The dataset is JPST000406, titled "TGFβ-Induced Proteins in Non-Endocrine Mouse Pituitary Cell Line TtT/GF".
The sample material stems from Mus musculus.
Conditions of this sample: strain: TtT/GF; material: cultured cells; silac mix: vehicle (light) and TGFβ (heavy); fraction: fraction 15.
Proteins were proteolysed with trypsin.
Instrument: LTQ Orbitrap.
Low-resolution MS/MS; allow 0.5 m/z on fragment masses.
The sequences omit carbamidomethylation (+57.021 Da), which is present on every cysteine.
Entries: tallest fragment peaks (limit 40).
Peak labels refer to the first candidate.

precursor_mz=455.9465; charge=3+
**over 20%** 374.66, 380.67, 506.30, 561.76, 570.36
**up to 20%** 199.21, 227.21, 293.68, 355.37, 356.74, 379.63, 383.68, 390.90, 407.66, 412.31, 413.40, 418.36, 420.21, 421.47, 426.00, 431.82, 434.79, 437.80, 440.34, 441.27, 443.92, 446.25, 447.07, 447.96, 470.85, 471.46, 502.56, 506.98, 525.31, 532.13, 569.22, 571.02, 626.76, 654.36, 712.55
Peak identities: y6 at 712.55; y6²⁺ at 356.74; y7²⁺ at 421.47; y8²⁺ at 470.85; y9²⁺ at 506.30; y10²⁺ at 570.36; y10³⁺ at 380.67; b2 at 227.21; b3 at 355.37; b5 at 525.31; a2 at 199.21; y7-H2O²⁺ or y11-H2O³⁺ at 412.31
ID: LLQAVEPIHLAR(+6)
Reliability: secure, 99%
Lower-ranked matches: none close
Mods: a heavy SILAC label on R12; Explained intensity: 58%; Cleavages seen: 5 of 11; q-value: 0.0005; Protein: 26S proteasome non-ATPase regulatory subunit 5 (Psmd5, Q8BJY1); Protein positions: 71-82; Taxon: Mus musculus; Neutral mass: 1364.818 Da; Order not shown by the fragments: P7-R12